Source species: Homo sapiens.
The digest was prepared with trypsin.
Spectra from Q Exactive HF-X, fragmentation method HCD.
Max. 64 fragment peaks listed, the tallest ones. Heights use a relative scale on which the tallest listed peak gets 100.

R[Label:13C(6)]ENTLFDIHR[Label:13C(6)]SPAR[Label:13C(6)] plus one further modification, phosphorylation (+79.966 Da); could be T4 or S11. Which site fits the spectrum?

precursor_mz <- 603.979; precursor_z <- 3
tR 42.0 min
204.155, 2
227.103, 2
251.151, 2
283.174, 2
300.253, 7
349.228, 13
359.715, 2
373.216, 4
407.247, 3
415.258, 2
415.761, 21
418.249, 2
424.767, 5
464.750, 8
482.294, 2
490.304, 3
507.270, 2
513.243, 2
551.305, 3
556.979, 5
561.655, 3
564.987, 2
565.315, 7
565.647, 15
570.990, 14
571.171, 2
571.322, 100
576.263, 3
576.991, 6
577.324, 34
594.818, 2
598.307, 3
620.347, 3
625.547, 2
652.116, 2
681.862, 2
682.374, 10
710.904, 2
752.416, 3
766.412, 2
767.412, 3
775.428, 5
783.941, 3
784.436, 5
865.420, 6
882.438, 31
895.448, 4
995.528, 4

Ion evidence (y(7)^2 at 464.750, b(7) at 882.438 and b(8) at 995.528) fits S11, not T4. site: S11 | peptide: R[Label:13C(6)]ENTLFDIHR[Label:13C(6)]S[Phospho]PAR[Label:13C(6)].

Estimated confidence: almost certain, 99%
Fragment assignments: 251.151 -> int(IH) | 349.228 -> y(3) | 415.761 -> y(7)-H3PO4^2 | 418.249 -> y(4)-H3PO4 | 464.750 -> y(7)^2 | 507.270 -> b(4) | 513.243 -> int(FDIH) | 571.322 -> precursor-H3PO4^3 | 598.307 -> precursor-NH3^3 | 620.347 -> b(5) | 682.374 -> b(11)-H3PO4^2 | 710.904 -> y(12)-H3PO4^2 | 766.412 -> b(13)-H3PO4^2 | 767.412 -> b(6) | 775.428 -> y(13)-H3PO4^2 | 865.420 -> b(7)-NH3 | 882.438 -> b(7) | 995.528 -> b(8)